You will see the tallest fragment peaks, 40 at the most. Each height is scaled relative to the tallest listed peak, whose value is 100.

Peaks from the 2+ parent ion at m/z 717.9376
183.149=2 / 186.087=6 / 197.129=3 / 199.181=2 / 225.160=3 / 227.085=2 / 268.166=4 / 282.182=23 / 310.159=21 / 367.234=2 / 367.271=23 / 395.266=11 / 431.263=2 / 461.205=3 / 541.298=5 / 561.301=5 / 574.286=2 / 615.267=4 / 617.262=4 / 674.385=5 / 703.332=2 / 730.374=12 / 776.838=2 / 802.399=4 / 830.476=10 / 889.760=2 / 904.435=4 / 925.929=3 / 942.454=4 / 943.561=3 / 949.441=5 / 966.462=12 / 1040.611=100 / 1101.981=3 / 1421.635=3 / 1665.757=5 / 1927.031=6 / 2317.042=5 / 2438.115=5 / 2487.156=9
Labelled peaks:
a2	183.149
Peptide matches:
1. LPKGVLLTGPPGTGK [0.60]
Neutral mass: 1433.861 Da

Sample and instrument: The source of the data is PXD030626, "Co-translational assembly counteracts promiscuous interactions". Source organism: Saccharomyces cerevisiae. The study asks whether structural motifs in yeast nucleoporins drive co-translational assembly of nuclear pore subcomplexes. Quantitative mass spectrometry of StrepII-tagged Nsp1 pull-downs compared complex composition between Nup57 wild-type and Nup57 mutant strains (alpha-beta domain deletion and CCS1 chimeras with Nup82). Strep-Tactin affinity pull-down eluates reduced (TCEP), alkylated (IAA), S-trap tryptic digestion, OASIS desalting; nano-LC C18 (50 cm) 90 min gradient, data-dependent HCD on Orbitrap Fusion Lumos. Sample details: material: affinity pull-down eluate. The digesting enzyme was trypsin. The mass spectrometer was Orbitrap Fusion Lumos. The software merged each recognised isotope cluster into one peak at charge 1.